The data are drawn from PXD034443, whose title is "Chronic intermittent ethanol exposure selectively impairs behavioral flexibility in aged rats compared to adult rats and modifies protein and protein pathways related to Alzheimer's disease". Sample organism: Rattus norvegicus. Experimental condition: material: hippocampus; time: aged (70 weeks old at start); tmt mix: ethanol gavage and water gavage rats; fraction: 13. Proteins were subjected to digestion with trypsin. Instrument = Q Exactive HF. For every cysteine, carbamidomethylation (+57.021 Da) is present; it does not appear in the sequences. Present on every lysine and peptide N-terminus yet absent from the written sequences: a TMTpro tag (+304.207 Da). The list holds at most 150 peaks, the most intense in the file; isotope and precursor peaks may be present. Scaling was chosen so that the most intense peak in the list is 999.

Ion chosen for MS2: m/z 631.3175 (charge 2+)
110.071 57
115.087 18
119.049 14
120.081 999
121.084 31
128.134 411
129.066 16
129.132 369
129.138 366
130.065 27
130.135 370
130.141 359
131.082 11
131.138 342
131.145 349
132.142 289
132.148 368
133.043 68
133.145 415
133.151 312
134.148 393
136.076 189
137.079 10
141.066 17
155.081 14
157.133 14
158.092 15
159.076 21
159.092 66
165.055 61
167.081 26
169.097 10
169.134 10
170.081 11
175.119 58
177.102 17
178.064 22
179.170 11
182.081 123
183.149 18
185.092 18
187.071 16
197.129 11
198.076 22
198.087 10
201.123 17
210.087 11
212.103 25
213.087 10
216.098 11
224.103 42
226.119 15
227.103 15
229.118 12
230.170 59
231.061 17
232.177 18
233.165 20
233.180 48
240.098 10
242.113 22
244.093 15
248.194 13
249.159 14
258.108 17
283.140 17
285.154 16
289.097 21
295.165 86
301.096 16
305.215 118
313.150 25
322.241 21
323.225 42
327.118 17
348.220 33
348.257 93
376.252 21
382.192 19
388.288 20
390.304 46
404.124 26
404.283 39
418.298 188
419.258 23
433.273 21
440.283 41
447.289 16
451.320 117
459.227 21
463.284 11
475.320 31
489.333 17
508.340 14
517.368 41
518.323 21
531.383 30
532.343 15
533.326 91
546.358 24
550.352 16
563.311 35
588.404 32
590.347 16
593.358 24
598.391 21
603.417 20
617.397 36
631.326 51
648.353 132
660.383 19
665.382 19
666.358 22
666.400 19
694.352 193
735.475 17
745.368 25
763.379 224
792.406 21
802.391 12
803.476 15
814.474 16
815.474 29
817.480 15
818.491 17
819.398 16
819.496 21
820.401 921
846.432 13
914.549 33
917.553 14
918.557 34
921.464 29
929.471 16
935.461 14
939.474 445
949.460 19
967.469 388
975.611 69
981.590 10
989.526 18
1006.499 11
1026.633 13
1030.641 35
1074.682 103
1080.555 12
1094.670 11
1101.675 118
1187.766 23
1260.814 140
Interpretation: LDDDGFLY (99%)
Modifications: only the fixed ones
Elemental formula: C52[13C]7H85N9[15N]2O19
Monoisotopic mass: 1260.6199 Da
Intensity explained: 72%
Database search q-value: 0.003
Source protein: Long-chain-fatty-acid--CoA ligase ACSBG1 (Acsbg1, Q924N5)
Protein positions: 551-558
Protein's organism: Rattus norvegicus
Observed mass: 1260.620 Da
Fragment ions: 120.081 imm(F), 121.084 imm(F) isotope, 128.134 reporter, 129.132 reporter, 129.138 reporter, 130.135 reporter, 130.141 reporter, 131.138 reporter, 131.145 reporter, 132.142 reporter, 132.148 reporter, 133.145 reporter, 133.151 reporter, 134.148 reporter, 136.076 imm(Y), 137.079 imm(Y) isotope, 182.081 y1, 231.061 int. DD, 295.165 y2, 305.215 cleaved tag, 390.304 a1, 418.298 b1, 533.326 b2, 648.353 b3, 745.368 b4-H2O, 763.379 b4, 792.406 a5, 802.391 b5-H2O, 820.401 b5, 939.474 a6, 949.460 b6-H2O, 967.469 b6, 1080.555 b7